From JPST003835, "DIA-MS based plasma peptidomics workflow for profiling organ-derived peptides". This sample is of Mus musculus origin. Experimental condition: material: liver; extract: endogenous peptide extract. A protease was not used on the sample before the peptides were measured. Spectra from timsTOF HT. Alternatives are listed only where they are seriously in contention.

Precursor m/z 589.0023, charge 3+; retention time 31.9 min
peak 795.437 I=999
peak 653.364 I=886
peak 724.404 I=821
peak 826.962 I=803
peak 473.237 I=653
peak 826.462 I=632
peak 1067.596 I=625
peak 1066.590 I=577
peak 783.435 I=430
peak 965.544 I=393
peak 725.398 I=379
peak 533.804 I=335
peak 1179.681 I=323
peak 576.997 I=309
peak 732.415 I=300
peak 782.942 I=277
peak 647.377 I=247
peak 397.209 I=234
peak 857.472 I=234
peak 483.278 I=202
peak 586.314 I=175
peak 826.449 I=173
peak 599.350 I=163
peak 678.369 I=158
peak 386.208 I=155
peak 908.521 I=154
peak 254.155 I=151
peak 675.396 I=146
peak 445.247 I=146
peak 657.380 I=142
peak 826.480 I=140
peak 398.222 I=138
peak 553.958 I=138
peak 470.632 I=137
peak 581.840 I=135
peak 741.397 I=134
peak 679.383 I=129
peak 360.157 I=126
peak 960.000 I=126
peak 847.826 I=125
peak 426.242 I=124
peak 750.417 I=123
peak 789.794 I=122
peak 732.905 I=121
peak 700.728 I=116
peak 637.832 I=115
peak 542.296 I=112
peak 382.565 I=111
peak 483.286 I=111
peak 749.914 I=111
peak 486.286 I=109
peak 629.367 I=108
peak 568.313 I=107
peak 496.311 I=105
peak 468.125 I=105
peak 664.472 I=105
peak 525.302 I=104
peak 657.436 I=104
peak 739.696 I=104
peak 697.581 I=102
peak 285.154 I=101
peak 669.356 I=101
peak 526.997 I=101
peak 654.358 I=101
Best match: ISTGNIITGLAAGAKSYK - 0.99
Modifications: none
Monoisotopic mass: 1763.9781 Da
Precursor error: +3.9 ppm
Measured neutral mass: 1763.985 Da
Order not shown by the fragments: G4-N5, G13-A14, S16-K18
Explained peaks: 285.15 (int(GNI)), 397.21 (y3), 398.22 (y8++), 473.24 (b5), 483.28 (y10++), 525.30 (y4), 533.80 (y11++), 568.31 (b6-H2O), 586.31 (b6), 653.36 (y6), 724.40 (y7), 732.42 (y15++), 782.94 (y16++), 783.44 (b8-NH3), 795.44 (y8), 826.45 (y17++), 857.47 (b9), 908.52 (y9), 965.54 (y10), 1066.59 (y11), 1067.60 (y11 isotope), 1179.68 (y12)